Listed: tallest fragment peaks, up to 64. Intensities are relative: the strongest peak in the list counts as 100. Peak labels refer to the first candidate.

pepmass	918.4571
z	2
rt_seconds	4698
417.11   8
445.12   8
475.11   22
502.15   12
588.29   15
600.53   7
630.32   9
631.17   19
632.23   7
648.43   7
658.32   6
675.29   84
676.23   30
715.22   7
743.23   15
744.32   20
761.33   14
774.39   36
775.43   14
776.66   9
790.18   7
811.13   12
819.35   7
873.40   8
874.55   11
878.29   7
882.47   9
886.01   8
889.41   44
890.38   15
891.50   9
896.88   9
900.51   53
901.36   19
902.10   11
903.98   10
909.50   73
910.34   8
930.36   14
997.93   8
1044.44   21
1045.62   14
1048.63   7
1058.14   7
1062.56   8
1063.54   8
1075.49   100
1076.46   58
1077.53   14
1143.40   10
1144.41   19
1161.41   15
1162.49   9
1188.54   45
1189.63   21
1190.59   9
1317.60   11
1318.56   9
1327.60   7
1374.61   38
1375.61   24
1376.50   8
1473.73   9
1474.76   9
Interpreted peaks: 445.12 -> b4-NH3; 475.11 -> y3; 502.15 -> b5-NH3; 588.29 -> y4; 630.32 -> b6-H2O; 631.17 -> b6-NH3; 632.23 -> b6-NH3 iso1; 648.43 -> b6; 658.32 -> y5-NH3; 675.29 -> y5; 676.23 -> y5 iso1; 743.23 -> b7-H2O; 744.32 -> b7-NH3; 761.33 -> b7; 774.39 -> y6; 775.43 -> y6 iso1; 811.13 -> y13++; 889.41 -> y7; 890.38 -> y7 iso1; 909.50 -> prec-H2O++; 930.36 -> b8-NH3; 1044.44 -> b9-H2O; 1045.62 -> b9-H2O iso1; 1062.56 -> b9; 1075.49 -> y8; 1076.46 -> y8 iso1; 1143.40 -> b10-H2O; 1144.41 -> b10-NH3; 1161.41 -> b10; 1162.49 -> b10 iso1; 1188.54 -> y9; 1189.63 -> y9 iso1; 1317.60 -> y10; 1318.56 -> y10 iso1; 1374.61 -> y11; 1375.61 -> y11 iso1; 1473.73 -> y12; 1474.76 -> y12 iso1
Likeliest peptide: QSFVGEIWDVSLWNR 99%
Modifications: none; Elemental formula: C85H122N22O24; Calculated monoisotopic mass: 1834.9002 Da; Precursor error: -0.3 ppm

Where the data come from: The peptides result from digestion with trypsin. Spectra from LTQ Orbitrap Velos, fragmentation method CID. MS2 resolution: low (0.5 m/z tolerance).